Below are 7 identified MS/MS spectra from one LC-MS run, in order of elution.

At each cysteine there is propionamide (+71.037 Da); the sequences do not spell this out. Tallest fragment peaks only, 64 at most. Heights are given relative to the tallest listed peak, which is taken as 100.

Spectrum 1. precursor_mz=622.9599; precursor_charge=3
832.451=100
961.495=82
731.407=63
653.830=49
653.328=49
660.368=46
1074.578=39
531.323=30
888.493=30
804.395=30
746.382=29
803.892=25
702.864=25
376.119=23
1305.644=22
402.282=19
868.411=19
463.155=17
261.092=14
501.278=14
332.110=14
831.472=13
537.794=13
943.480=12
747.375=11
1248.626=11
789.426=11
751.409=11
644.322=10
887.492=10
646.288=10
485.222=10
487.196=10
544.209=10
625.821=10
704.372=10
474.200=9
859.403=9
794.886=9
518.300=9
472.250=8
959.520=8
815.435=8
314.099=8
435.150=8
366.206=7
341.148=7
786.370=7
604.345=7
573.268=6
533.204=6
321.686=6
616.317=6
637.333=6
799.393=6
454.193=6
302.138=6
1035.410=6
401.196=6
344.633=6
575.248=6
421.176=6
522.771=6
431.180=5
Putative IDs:
- MEDSVGCLETAEEVKR (high)
Modifications: only the fixed ones
Share of listed intensity explained: 75%
Bonds covered: 13 of 15
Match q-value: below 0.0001
From protein: Myosin-9 (MYH9, P35579)
Labelled peaks:
832.451=100 = y7
961.495=82 = y8
731.407=63 = y6
653.830=49 = y11^2 M+1
653.328=49 = y11^2
660.368=46 = y5
1074.578=39 = y9
531.323=30 = y4
888.493=30 = ?
804.395=30 = y14^2 M+1
746.382=29 = y13^2
803.892=25 = y14^2
702.864=25 = y12^2
376.119=23 = b3
1305.644=22 = y11
402.282=19 = y3
868.411=19 = y15^2
463.155=17 = b4
261.092=14 = b2
501.278=14 = ?
332.110=14 = int EDS
831.472=13 = ?
537.794=13 = y9^2
943.480=12 = y8-H2O
747.375=11 = ?
1248.626=11 = y10
789.426=11 = ?
751.409=11 = ?
644.322=10 = y11-H2O^2
887.492=10 = ?
646.288=10 = ?
485.222=10 = ?
487.196=10 = ?
544.209=10 = b5-H2O
625.821=10 = ?
704.372=10 = ?
474.200=9 = int GCLE
859.403=9 = y15-H2O^2
794.886=9 = y14-H2O^2
518.300=9 = ?
472.250=8 = y8-H2O^2
959.520=8 = ?
815.435=8 = y7-NH3
314.099=8 = int EDS-H2O
435.150=8 = ?
366.206=7 = y6^2
341.148=7 = ?
786.370=7 = ?
604.345=7 = ?
573.268=6 = ?
533.204=6 = ?
321.686=6 = y5-H2O^2
616.317=6 = ?
637.333=6 = ?
799.393=6 = ?
454.193=6 = ?
302.138=6 = ?
1035.410=6 = b9
401.196=6 = ?
344.633=6 = ?
575.248=6 = ?
421.176=6 = ?
522.771=6 = ?
431.180=5 = int EDSV

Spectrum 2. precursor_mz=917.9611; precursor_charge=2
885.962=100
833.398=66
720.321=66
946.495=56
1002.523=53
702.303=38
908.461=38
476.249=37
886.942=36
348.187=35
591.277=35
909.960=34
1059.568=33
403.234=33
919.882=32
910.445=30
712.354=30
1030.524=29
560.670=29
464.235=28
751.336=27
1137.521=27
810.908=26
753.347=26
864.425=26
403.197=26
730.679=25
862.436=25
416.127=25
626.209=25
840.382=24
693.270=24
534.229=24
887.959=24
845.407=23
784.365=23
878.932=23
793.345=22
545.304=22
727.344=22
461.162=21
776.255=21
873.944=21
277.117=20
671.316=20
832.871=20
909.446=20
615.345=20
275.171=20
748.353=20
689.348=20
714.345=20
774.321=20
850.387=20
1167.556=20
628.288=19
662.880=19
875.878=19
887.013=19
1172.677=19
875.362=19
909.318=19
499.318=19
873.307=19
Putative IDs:
- KM(ox)EEEILLLEDQNSK (high)
Modifications: oxidation on M2
Share of listed intensity explained: 35%
Bonds covered: 9 of 14
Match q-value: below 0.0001
From protein: Myosin-10 (MYH10, P35580)
Labelled peaks:
885.962=100 = precursor-CH4SO^2
833.398=66 = y7
720.321=66 = y6
946.495=56 = y8
1002.523=53 = b8
702.303=38 = y6-H2O
908.461=38 = ?
476.249=37 = y4
886.942=36 = ?
348.187=35 = y3
591.277=35 = y5
909.960=34 = ?
1059.568=33 = y9
403.234=33 = ?
919.882=32 = ?
910.445=30 = ?
712.354=30 = b6-CH4SO
1030.524=29 = ?
560.670=29 = ?
464.235=28 = ?
751.336=27 = ?
1137.521=27 = ?
810.908=26 = ?
753.347=26 = ?
864.425=26 = ?
403.197=26 = ?
730.679=25 = ?
862.436=25 = ?
416.127=25 = ?
626.209=25 = ?
840.382=24 = ?
693.270=24 = ?
534.229=24 = b4
887.959=24 = ?
845.407=23 = y14-NH3^2
784.365=23 = ?
878.932=23 = ?
793.345=22 = ?
545.304=22 = ?
727.344=22 = ?
461.162=21 = ?
776.255=21 = ?
873.944=21 = ?
277.117=20 = ?
671.316=20 = ?
832.871=20 = ?
909.446=20 = precursor-NH3^2
615.345=20 = ?
275.171=20 = ?
748.353=20 = ?
689.348=20 = ?
714.345=20 = ?
774.321=20 = ?
850.387=20 = ?
1167.556=20 = ?
628.288=19 = ?
662.880=19 = ?
875.878=19 = ?
887.013=19 = ?
1172.677=19 = y10
875.362=19 = ?
909.318=19 = ?
499.318=19 = ?
873.307=19 = ?

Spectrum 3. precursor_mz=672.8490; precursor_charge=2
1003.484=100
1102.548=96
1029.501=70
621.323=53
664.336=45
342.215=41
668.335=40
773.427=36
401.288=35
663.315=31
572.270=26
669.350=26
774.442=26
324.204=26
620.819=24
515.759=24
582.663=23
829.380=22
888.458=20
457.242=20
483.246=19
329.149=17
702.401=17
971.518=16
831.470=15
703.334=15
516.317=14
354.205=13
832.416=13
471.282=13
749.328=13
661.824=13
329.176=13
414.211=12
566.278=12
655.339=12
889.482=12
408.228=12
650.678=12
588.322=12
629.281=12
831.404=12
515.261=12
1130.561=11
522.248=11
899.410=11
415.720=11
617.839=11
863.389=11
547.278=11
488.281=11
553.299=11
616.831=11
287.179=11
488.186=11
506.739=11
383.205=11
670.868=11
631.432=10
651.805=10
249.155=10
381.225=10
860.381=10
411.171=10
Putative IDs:
- NKVDDAWDLLR (high)
Modifications: none
Share of listed intensity explained: 38%
Bonds covered: 7 of 10
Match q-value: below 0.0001
From protein: Laminin subunit alpha-2 (LAMA2, P24043)
Labelled peaks:
1003.484=100 = y8
1102.548=96 = y9
1029.501=70 = ?
621.323=53 = ?
664.336=45 = precursor-NH3^2
342.215=41 = b3
668.335=40 = ?
773.427=36 = y6
401.288=35 = y3
663.315=31 = ?
572.270=26 = b5
669.350=26 = ?
774.442=26 = ?
324.204=26 = b3-H2O
620.819=24 = ?
515.759=24 = ?
582.663=23 = ?
829.380=22 = b7
888.458=20 = y7
457.242=20 = b4
483.246=19 = ?
329.149=17 = ?
702.401=17 = y5
971.518=16 = ?
831.470=15 = ?
703.334=15 = ?
516.317=14 = y4
354.205=13 = ?
832.416=13 = ?
471.282=13 = ?
749.328=13 = ?
661.824=13 = ?
329.176=13 = ?
414.211=12 = ?
566.278=12 = ?
655.339=12 = ?
889.482=12 = ?
408.228=12 = ?
650.678=12 = ?
588.322=12 = ?
629.281=12 = ?
831.404=12 = ?
515.261=12 = ?
1130.561=11 = ?
522.248=11 = ?
899.410=11 = ?
415.720=11 = ?
617.839=11 = ?
863.389=11 = ?
547.278=11 = ?
488.281=11 = ?
553.299=11 = ?
616.831=11 = ?
287.179=11 = ?
488.186=11 = ?
506.739=11 = ?
383.205=11 = ?
670.868=11 = ?
631.432=10 = ?
651.805=10 = ?
249.155=10 = ?
381.225=10 = ?
860.381=10 = ?
411.171=10 = ?

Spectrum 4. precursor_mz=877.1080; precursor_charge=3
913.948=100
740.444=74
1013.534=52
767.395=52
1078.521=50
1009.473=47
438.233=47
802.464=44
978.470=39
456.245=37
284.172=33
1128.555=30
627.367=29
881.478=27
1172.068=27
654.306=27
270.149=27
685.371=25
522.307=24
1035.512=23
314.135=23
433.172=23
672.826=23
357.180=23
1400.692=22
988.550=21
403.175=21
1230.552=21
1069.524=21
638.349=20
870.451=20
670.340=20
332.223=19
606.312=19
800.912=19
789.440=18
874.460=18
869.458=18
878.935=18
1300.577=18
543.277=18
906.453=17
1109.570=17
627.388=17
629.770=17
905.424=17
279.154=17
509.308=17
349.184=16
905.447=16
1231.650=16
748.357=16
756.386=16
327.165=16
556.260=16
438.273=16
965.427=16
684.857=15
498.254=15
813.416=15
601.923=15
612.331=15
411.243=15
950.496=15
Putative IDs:
- SSLSVSLEPESLGLGSANSSQDSLHK (fairly high)
Modifications: none
Share of listed intensity explained: 28%
Bonds covered: 7 of 25
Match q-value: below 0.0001
From protein: Liprin-alpha-2 (PPFIA2, O75334)
Labelled peaks:
913.948=100 = y18^2
740.444=74 = ?
1013.534=52 = ?
767.395=52 = ?
1078.521=50 = y21^2
1009.473=47 = ?
438.233=47 = ?
802.464=44 = ?
978.470=39 = y19^2
456.245=37 = b5-H2O
284.172=33 = y2
1128.555=30 = ?
627.367=29 = ?
881.478=27 = ?
1172.068=27 = ?
654.306=27 = ?
270.149=27 = b3-H2O
685.371=25 = ?
522.307=24 = ?
1035.512=23 = ?
314.135=23 = int PES
433.172=23 = ?
672.826=23 = ?
357.180=23 = b4-H2O
1400.692=22 = y14
988.550=21 = ?
403.175=21 = ?
1230.552=21 = y12
1069.524=21 = y21-H2O^2
638.349=20 = ?
870.451=20 = ?
670.340=20 = ?
332.223=19 = ?
606.312=19 = ?
800.912=19 = y16^2
789.440=18 = ?
874.460=18 = ?
869.458=18 = ?
878.935=18 = ?
1300.577=18 = ?
543.277=18 = b6-H2O
906.453=17 = ?
1109.570=17 = ?
627.388=17 = ?
629.770=17 = ?
905.424=17 = y18-NH3^2
279.154=17 = ?
509.308=17 = ?
349.184=16 = ?
905.447=16 = ?
1231.650=16 = ?
748.357=16 = ?
756.386=16 = ?
327.165=16 = ?
556.260=16 = ?
438.273=16 = ?
965.427=16 = ?
684.857=15 = ?
498.254=15 = ?
813.416=15 = ?
601.923=15 = ?
612.331=15 = ?
411.243=15 = ?
950.496=15 = ?

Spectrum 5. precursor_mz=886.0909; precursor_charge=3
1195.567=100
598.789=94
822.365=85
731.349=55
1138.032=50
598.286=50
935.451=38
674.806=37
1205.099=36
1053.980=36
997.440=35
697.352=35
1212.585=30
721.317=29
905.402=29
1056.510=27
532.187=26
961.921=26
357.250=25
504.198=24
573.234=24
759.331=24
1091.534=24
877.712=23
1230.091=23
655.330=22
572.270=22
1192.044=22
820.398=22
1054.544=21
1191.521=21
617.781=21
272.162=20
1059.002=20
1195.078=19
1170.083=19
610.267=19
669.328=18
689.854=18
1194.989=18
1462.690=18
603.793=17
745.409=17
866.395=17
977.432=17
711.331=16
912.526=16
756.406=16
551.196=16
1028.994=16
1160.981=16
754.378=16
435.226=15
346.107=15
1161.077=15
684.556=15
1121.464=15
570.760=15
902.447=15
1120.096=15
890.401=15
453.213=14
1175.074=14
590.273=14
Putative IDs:
- CELSSSVQTDINLPYLTMDSSGPK (fairly high)
Modifications: only the fixed ones
Share of listed intensity explained: 25%
Bonds covered: 6 of 23
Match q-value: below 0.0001
From protein: Stress-70 protein, mitochondrial (HSPA9, P38646)
Labelled peaks:
1195.567=100 = y11
598.789=94 = ?
822.365=85 = y8
731.349=55 = ?
1138.032=50 = ?
598.286=50 = y11^2
935.451=38 = y9
674.806=37 = ?
1205.099=36 = ?
1053.980=36 = ?
997.440=35 = ?
697.352=35 = ?
1212.585=30 = ?
721.317=29 = y7
905.402=29 = b8
1056.510=27 = ?
532.187=26 = ?
961.921=26 = ?
357.250=25 = ?
504.198=24 = ?
573.234=24 = b5-H2O
759.331=24 = b7-H2O
1091.534=24 = ?
877.712=23 = ?
1230.091=23 = ?
655.330=22 = ?
572.270=22 = y6-H2O
1192.044=22 = ?
820.398=22 = ?
1054.544=21 = ?
1191.521=21 = ?
617.781=21 = ?
272.162=20 = ?
1059.002=20 = ?
1195.078=19 = ?
1170.083=19 = ?
610.267=19 = ?
669.328=18 = ?
689.854=18 = ?
1194.989=18 = ?
1462.690=18 = ?
603.793=17 = ?
745.409=17 = ?
866.395=17 = ?
977.432=17 = ?
711.331=16 = ?
912.526=16 = ?
756.406=16 = ?
551.196=16 = ?
1028.994=16 = ?
1160.981=16 = ?
754.378=16 = ?
435.226=15 = ?
346.107=15 = ?
1161.077=15 = ?
684.556=15 = ?
1121.464=15 = ?
570.760=15 = ?
902.447=15 = ?
1120.096=15 = ?
890.401=15 = ?
453.213=14 = ?
1175.074=14 = ?
590.273=14 = y6

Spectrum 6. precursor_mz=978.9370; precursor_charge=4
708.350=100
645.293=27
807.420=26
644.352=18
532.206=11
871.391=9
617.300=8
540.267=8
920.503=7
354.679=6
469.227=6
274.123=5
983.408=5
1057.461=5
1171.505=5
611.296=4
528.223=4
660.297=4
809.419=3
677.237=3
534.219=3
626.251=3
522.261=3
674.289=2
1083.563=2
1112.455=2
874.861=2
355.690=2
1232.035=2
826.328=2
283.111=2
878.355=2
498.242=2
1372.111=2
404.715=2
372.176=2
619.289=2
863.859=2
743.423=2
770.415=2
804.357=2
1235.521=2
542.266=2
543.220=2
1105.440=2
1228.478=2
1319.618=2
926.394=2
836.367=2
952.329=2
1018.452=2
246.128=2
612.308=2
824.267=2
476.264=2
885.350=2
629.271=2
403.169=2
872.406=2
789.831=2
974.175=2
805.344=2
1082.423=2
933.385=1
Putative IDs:
- CVEELPEWNFDGSSTLQSEGSNSDM(ox)YLVPAAM(ox)FR (fairly high)
Modifications: oxidation on M25 and oxidation on M32
Share of listed intensity explained: 74%
Bonds covered: 14 of 33
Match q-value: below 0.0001
From protein: Glutamine synthetase (GLUL, P15104)
Labelled peaks:
708.350=100 = y6
645.293=27 = b5
807.420=26 = y7
644.352=18 = y6-CH4SO
532.206=11 = b4
871.391=9 = b7
617.300=8 = a5
540.267=8 = y4
920.503=7 = y8
354.679=6 = y6^2
469.227=6 = y3
274.123=5 = b2
983.408=5 = ?
1057.461=5 = b8
1171.505=5 = b9
611.296=4 = y5
528.223=4 = ?
660.297=4 = ?
809.419=3 = ?
677.237=3 = ?
534.219=3 = ?
626.251=3 = ?
522.261=3 = ?
674.289=2 = ?
1083.563=2 = y9
1112.455=2 = ?
874.861=2 = ?
355.690=2 = ?
1232.035=2 = y23-NH3^2
826.328=2 = ?
283.111=2 = ?
878.355=2 = ?
498.242=2 = ?
1372.111=2 = ?
404.715=2 = ?
372.176=2 = int EEL
619.289=2 = ?
863.859=2 = ?
743.423=2 = y7-CH4SO
770.415=2 = ?
804.357=2 = ?
1235.521=2 = ?
542.266=2 = ?
543.220=2 = ?
1105.440=2 = ?
1228.478=2 = ?
1319.618=2 = ?
926.394=2 = ?
836.367=2 = ?
952.329=2 = ?
1018.452=2 = ?
246.128=2 = a2
612.308=2 = ?
824.267=2 = ?
476.264=2 = y4-CH4SO
885.350=2 = ?
629.271=2 = ?
403.169=2 = b3
872.406=2 = ?
789.831=2 = ?
974.175=2 = ?
805.344=2 = ?
1082.423=2 = ?
933.385=1 = ?

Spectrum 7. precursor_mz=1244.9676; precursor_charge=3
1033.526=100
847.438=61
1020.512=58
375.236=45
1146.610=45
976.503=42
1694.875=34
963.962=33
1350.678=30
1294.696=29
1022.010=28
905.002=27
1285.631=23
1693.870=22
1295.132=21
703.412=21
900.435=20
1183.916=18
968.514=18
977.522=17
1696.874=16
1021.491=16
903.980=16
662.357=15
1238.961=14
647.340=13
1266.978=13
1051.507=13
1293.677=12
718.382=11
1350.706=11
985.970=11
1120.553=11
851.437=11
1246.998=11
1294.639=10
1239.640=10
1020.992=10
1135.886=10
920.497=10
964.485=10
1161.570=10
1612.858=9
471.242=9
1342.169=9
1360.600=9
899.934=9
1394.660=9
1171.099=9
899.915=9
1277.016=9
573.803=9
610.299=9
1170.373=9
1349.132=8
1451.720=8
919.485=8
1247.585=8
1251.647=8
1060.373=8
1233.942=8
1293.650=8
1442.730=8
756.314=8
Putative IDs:
- LAFYDLQEADLDKEFQLPTTTFIGGSENTLSLR (fairly high)
Modifications: none
Share of listed intensity explained: 59%
Bonds covered: 14 of 32
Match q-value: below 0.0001
From protein: 2-oxoglutarate dehydrogenase-like, mitochondrial (OGDHL, Q9ULD0)
Labelled peaks:
1033.526=100 = y10
847.438=61 = y16^2
1020.512=58 = b17^2
375.236=45 = y3
1146.610=45 = y11
976.503=42 = y9
1694.875=34 = y16 M+1
963.962=33 = b16^2
1350.678=30 = b23^2
1294.696=29 = ?
1022.010=28 = ?
905.002=27 = ?
1285.631=23 = b22-NH3^2
1693.870=22 = y16
1295.132=21 = ?
703.412=21 = y6
900.435=20 = b15^2 M+1
1183.916=18 = ?
968.514=18 = ?
977.522=17 = ?
1696.874=16 = ?
1021.491=16 = ?
903.980=16 = y17^2
662.357=15 = ?
1238.961=14 = precursor-H2O^3
647.340=13 = y12^2
1266.978=13 = ?
1051.507=13 = b9
1293.677=12 = y12
718.382=11 = ?
1350.706=11 = ?
985.970=11 = ?
1120.553=11 = ?
851.437=11 = b7
1246.998=11 = ?
1294.639=10 = ?
1239.640=10 = ?
1020.992=10 = ?
1135.886=10 = ?
920.497=10 = ?
964.485=10 = ?
1161.570=10 = b20-NH3^2
1612.858=9 = ?
471.242=9 = ?
1342.169=9 = b23-NH3^2
1360.600=9 = ?
899.934=9 = b15^2
1394.660=9 = b12
1171.099=9 = ?
899.915=9 = ?
1277.016=9 = ?
573.803=9 = y11^2
610.299=9 = b5
1170.373=9 = ?
1349.132=8 = ?
1451.720=8 = ?
919.485=8 = y8
1247.585=8 = ?
1251.647=8 = ?
1060.373=8 = ?
1233.942=8 = ?
1293.650=8 = ?
1442.730=8 = ?
756.314=8 = ?

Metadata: Biological source: Homo sapiens. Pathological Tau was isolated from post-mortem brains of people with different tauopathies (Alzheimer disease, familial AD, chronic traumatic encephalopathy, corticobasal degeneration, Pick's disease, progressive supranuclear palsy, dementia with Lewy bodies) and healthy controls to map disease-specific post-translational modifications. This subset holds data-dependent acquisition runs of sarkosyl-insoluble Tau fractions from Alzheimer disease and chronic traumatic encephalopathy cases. Cortex homogenised, sarkosyl-insoluble fraction isolated by ultracentrifugation, FASP trypsin digestion with acrylamide alkylation, C18 desalting; nanoElute C18 90 min gradient on timsTOF Pro in DDA-PASEF mode. The sample: material: cerebral cortex; clinical group: chronic traumatic encephalopathy; extract: sarkosyl-insoluble fraction. Proteins were proteolysed with trypsin. MS used: timsTOF Pro.